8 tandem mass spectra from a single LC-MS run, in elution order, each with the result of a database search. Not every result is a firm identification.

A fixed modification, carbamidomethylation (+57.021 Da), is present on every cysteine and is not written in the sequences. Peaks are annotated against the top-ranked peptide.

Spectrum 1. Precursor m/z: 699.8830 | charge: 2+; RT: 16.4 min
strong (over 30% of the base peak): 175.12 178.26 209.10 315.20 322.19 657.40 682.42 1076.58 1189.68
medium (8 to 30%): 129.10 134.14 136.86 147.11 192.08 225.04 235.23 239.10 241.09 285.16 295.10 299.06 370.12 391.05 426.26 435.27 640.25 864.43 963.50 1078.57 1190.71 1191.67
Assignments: b2 209.10, b3 322.19, y10 1076.58, y11 1189.68, y8 864.43, y9 963.50, y1-H2O 129.10, y1 147.11, b4 435.27, int(VAN) 285.16
Top candidate: AHLIVANGMTDKK via the M+1 peak, probability 90%
Modified residues: none
Organism: Mus musculus
Precursor neutral mass: 1397.751 Da (M+1 peak)
Residues whose order the peaks leave open: A1-H2, A6-K12

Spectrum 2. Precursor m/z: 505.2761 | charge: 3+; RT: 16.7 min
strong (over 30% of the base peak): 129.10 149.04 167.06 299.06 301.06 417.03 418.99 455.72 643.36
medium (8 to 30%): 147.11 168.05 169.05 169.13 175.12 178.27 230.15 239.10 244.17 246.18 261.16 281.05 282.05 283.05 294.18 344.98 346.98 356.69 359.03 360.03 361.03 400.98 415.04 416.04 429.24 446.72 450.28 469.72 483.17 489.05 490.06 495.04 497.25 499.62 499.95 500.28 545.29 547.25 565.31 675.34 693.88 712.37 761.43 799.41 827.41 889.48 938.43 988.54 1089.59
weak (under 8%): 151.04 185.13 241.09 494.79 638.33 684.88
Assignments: none made
Top candidate: not identified
Precursor neutral mass: 1512.806 Da

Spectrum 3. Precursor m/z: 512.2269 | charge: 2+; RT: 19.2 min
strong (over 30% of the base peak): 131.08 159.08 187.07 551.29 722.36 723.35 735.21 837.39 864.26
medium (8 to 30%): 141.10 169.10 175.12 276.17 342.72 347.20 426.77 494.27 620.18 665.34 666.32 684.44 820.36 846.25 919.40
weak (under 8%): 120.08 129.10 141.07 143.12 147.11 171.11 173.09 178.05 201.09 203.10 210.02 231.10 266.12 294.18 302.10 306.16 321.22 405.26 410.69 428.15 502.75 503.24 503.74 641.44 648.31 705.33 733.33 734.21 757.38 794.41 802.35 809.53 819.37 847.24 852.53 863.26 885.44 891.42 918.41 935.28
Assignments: a2 159.08, y8 837.39, y5 551.29, b2 187.07, y7 722.36, y8-NH3 820.36, y3 347.20, y1 175.12, y4 494.27, y6 665.34, y2 276.17, y7-NH3 705.33, b3 302.10, immonium F 120.08, y8-H2O 819.37, y6-NH3 648.31, int(AT) 173.09, y8-NH3++ 410.69
Top candidate: DAN(+0.98)GNGFATR, probability 98%
Modified residues: deamidation on N3
Organism: Mus musculus
Precursor neutral mass: 1022.439 Da
Residues whose order the peaks leave open: D1-A2

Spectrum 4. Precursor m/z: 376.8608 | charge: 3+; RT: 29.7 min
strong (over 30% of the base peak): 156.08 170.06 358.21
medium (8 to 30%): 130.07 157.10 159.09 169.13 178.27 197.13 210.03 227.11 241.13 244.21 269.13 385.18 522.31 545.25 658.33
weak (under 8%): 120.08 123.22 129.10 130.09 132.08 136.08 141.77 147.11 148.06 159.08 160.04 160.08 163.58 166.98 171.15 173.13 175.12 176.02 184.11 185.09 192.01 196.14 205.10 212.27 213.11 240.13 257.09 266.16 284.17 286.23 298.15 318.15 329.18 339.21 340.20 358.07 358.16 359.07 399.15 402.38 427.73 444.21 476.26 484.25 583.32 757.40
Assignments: immonium W 159.09, y5 658.33, y4 545.25, y2 284.17, y1-H2O 129.10, y6 757.40, b5 583.32, y7++ 427.73, y1 147.11, y3 444.21, y1-NH3 130.09
Top candidate: WSPVLTCHK via the M+1 peak, probability 90%
Modified residues: only the fixed ones
Organism: Mus musculus
Precursor neutral mass: 1127.561 Da (M+1 peak)
Residues whose order the peaks leave open: W1-S2

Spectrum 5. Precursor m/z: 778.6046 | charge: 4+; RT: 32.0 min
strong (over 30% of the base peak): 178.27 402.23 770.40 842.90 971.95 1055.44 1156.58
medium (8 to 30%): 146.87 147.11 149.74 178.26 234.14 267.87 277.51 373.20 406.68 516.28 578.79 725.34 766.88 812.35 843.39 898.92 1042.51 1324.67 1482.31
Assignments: y15++ 842.90, b9 1055.44, y17++ 971.95, b7 812.35, y16-NH3++ 898.92, y6 725.34, b7++ 406.68, y1 147.11
Top candidate: RPQDEGEQDIEEPQNHSGEPIGDDYKK via the M+1 peak, probability 60%
Precursor neutral mass: 3110.389 Da (M+1 peak)

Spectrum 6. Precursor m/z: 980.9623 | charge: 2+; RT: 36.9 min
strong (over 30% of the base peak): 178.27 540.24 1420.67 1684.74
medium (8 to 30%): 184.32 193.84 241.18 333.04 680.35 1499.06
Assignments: y13 1420.67, b5 540.24, b16 1684.74
Top candidate: DSSHLMNGPISQTTSQTR via the M+1 peak, probability 60%
Precursor neutral mass: 1959.910 Da (M+1 peak)

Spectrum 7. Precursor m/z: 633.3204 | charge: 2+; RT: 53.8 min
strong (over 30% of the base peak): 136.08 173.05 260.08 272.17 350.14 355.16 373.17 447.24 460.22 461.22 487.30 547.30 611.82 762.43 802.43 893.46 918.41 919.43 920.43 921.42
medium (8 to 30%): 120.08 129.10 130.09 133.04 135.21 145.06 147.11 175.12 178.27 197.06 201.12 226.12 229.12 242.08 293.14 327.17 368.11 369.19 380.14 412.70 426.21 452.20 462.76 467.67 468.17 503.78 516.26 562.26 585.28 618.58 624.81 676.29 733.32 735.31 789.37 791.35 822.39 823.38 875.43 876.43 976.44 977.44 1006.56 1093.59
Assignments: y6 762.43, y7 893.46, b3 373.17, y2 272.17, b2 260.08, y7++ 447.24, y4 487.30, b1 173.05, b3-H2O 355.16, int(SLMQ) 460.22, y9++ 547.30, y9 1093.59, b2-H2O 242.08, precursor-NH3++ 624.81, b8-NH3 977.44, y8++ 503.78, b8-H2O 976.44, y8 1006.56, y7-NH3 876.43, y1 175.12, a1 145.06, int(SL) 201.12, immonium F 120.08
Top candidate: (+43.01)-ESLMQFSKPR, probability 90%
Modified residues: carbamylation on the N-terminus
Organism: Mus musculus
Precursor neutral mass: 1264.626 Da
Residues whose order the peaks leave open: Q5-F6, S7-K8

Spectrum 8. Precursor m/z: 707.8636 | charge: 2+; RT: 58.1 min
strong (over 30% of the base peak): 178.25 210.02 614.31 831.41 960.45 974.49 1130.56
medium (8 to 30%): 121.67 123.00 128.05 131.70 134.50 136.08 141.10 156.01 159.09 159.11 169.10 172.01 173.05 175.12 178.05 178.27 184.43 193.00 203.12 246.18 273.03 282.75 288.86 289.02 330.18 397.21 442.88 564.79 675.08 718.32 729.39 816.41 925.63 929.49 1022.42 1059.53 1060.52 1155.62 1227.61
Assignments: y10++ 614.31, y7 960.45, y6 831.41, y9 1130.56, b2-H2O 169.10, y8 1059.53, a2 159.11, y10 1227.61, int(PAVE) 397.21, y5 718.32, y1 175.12, immonium W 159.09
Top candidate: SVPAVELENNWR via the M+1 peak, probability 99%
Modified residues: none
Organism: Mus musculus
Precursor neutral mass: 1413.713 Da (M+1 peak)
Residues whose order the peaks leave open: S1-V2, E8-W11

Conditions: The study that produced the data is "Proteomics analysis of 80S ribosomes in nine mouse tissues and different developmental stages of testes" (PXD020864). The sample analysed here came from Mus musculus. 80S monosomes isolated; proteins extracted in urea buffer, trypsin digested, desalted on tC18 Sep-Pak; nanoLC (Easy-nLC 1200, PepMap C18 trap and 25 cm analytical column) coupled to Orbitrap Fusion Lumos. Recorded for this sample: material: testis; time: 4 weeks postnatal; extract: 80S ribosome (monosome) proteins. The digest was prepared with trypsin. Fragment spectra were generated by HCD and measured on Orbitrap Fusion Lumos.